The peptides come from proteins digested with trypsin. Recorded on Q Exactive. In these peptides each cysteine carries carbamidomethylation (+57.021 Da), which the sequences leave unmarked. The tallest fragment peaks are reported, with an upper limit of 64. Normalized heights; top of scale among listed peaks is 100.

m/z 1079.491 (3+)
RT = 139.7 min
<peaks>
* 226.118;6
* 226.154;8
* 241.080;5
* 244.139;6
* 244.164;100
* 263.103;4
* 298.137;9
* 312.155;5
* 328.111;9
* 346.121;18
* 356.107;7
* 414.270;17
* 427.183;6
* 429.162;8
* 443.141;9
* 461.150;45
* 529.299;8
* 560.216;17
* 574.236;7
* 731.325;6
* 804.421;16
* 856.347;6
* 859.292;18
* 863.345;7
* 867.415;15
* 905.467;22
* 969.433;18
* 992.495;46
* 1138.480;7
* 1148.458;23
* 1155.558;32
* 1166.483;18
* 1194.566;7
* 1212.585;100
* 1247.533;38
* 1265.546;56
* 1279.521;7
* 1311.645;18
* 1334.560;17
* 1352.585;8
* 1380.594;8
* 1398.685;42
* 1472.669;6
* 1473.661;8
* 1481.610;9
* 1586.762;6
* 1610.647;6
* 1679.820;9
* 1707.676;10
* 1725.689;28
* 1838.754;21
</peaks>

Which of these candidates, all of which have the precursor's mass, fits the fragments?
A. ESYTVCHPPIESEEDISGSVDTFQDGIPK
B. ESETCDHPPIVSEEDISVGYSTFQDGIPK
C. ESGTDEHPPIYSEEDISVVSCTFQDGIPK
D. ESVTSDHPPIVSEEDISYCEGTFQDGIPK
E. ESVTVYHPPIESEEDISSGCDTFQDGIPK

B
Totals of matched b and y ions: 6 for A, 20 for B, 6 for C, 7 for D and 6 for E.

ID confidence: confident
Fragment annotation:
244.164  y2
1212.585  y11
1265.546  b11
992.495  y9
461.150  internal SEED
1398.685  y13
1247.533  b11-H2O
1155.558  y10
1725.689  b15
1148.458  b10-H2O
905.467  y8
1838.754  b16
346.121  b3
859.292  b7
1166.483  b10
1311.645  y12
414.270  y4
1334.560  b12-H2O
804.421  y7
1707.676  b15-H2O
328.111  b3-H2O
1481.610  b13
1352.585  b12
529.299  y5
226.154  y2-H2O
429.162  b4-H2O
1194.566  y11-H2O
1138.480  a10
863.345  b15(2+)
1610.647  b14